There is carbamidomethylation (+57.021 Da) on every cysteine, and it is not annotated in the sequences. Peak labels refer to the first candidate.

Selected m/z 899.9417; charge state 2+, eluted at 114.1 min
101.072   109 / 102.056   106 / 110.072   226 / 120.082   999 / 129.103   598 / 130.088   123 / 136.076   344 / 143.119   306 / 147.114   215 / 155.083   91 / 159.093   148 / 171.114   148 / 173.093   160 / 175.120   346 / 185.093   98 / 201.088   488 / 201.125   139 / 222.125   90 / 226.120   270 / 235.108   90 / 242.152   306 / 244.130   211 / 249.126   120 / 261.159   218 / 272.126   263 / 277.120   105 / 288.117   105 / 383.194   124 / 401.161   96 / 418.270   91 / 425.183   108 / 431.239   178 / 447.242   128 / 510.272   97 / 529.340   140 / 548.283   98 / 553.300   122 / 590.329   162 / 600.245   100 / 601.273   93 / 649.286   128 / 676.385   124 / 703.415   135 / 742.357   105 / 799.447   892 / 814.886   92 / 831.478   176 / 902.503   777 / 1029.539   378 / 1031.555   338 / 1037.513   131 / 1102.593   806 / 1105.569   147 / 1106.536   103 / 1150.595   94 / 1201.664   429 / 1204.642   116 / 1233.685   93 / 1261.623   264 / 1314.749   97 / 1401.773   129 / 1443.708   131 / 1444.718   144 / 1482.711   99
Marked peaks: y1 147.114 | y2 261.159 | y3 447.242 | y4 548.283 | y9 1037.513 | y10 1150.595 | b2 277.120 | b5 649.286 | y1-H2O 129.103 | y1-NH3 130.088 | y2-NH3 244.130 | y11-H2O 1261.623 | a2 249.126 | GDV internal 272.126 | immonium E 102.056 | immonium F 120.082 | immonium W 159.093
Possible sequences:
  FEDKEIGDVFATWNK (99%)
Elemental formula: C83H119N19O26 | Theoretical neutral mass: 1797.8574 Da | Precursor mass error: +6.4 ppm | Matched intensity: 28% | Cleavages seen: 7 of 14 | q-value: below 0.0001 | Precursor neutral mass: 1797.869 Da

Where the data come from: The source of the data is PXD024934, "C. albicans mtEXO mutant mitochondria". Biological source: Candida albicans. Recorded for this sample: material: isolated mitochondria; extract: FASP trypsin digest. Enzymatic digestion was performed using trypsin. Instrument: LTQ Orbitrap Elite, HCD.